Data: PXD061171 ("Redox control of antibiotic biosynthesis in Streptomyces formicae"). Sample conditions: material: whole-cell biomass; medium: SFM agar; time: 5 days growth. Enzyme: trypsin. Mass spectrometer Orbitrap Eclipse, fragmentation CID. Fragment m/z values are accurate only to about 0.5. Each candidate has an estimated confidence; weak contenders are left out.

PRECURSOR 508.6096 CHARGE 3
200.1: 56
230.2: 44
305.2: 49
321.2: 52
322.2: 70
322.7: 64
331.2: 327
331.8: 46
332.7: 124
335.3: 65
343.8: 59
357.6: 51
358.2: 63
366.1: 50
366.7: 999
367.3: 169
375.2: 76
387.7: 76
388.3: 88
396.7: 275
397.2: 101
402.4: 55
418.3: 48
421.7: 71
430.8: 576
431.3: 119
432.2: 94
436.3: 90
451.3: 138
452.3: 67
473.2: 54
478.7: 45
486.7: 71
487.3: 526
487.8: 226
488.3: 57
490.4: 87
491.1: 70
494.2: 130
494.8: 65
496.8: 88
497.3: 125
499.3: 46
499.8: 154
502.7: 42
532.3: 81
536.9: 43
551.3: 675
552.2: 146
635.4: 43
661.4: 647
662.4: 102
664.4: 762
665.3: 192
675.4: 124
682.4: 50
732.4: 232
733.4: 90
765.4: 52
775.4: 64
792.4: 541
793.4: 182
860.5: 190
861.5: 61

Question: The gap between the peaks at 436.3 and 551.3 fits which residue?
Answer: Here the gap is 115.0, a match for aspartate (D) with its residue mass of 115.0.

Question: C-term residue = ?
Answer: Arginine, R.

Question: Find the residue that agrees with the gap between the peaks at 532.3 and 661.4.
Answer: Difference 129.1, in line with glutamate (E) (residue mass 129.0).

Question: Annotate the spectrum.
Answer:
| m/z | ion |
|---|---|
| 366.7 | b4++ |
| 664.4 | y5+ |
| 551.3 | y4+ |
| 661.4 | b3+ |
| 430.8 | b5++ |
| 792.4 | y6+ |
| 487.3 | b6++ |
| 331.2 | b3++ |
| 396.7 | y6++ |
| 732.4 | b4+ |
| 665.3 | y5+ isotope |
| 860.5 | b5+ |
| 793.4 | y6+ isotope |
| 552.2 | y4+ isotope |
| 332.7 | y5++ |
| 675.4 | b9++ |
| 662.4 | b3+ isotope |
| 436.3 | y3+ |
| 733.4 | b4+ isotope |
| 496.8 | y8++ |
| 532.3 | b2+ |
| 322.2 | y2+ |
| 775.4 | y6-NH3+ |
| 861.5 | b5+ isotope |
| 305.2 | y2-NH3+ |
| 418.3 | b1+ |

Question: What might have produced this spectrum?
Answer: (+304.21)-LNEAQLDNFR
ID confidence: 99%

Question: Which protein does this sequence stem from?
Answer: Pyruvate dehydrogenase E1 component (KY5_2168, A0A291Q6P7), residues 164 to 173.

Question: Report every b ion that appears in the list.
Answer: b1, b2, b3, b4, b5, b6 and b9.